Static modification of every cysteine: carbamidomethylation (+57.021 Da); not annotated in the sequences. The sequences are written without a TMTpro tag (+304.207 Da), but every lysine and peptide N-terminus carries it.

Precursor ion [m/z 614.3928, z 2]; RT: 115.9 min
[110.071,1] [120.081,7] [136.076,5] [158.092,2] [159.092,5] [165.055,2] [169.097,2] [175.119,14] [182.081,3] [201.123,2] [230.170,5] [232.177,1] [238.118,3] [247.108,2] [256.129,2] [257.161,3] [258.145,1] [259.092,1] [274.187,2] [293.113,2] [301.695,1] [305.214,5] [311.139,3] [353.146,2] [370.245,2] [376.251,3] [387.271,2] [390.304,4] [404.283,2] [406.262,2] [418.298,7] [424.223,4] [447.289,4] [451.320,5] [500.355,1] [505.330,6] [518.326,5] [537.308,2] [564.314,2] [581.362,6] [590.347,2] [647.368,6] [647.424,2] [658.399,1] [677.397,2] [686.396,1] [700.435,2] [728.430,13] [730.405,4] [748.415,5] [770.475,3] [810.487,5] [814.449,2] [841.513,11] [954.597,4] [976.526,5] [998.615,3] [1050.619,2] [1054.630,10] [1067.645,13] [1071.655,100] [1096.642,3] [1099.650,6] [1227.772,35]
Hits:
1) IYFLLVR [high, 99%]
Modified residues: only the fixed ones
Formula: C55[13C]7H99N11[15N]2O12
Calculated mass: 1226.7712 Da
Precursor error: -0.1 ppm
Backbone bonds with an ion: 6 of 6
Measured neutral mass: 1226.771 Da
Fragment assignments:
m/z 120.08: imm. F
m/z 136.08: imm. Y
m/z 158.09: y1-NH3
m/z 175.12: y1
m/z 257.16: y2-NH3
m/z 274.19: y2
m/z 305.21: tag ion
m/z 370.25: y3-NH3
m/z 387.27: y3
m/z 390.30: a1
m/z 418.30: b1
m/z 424.22: int. YFL
m/z 500.36: y4
m/z 537.31: int. YFLL
m/z 581.36: b2
m/z 647.42: y5
m/z 700.44: a3
m/z 728.43: b3
m/z 810.49: y6
m/z 841.51: b4
m/z 954.60: b5
m/z 1227.77: precursor

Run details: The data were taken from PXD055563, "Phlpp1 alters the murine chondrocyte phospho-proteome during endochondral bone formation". The sample material stems from Mus musculus. Experimental condition: material: chondrocytes; extract: total protein (unenriched); fraction: 08. The enzyme used for digestion was trypsin. Run on Orbitrap Fusion Lumos.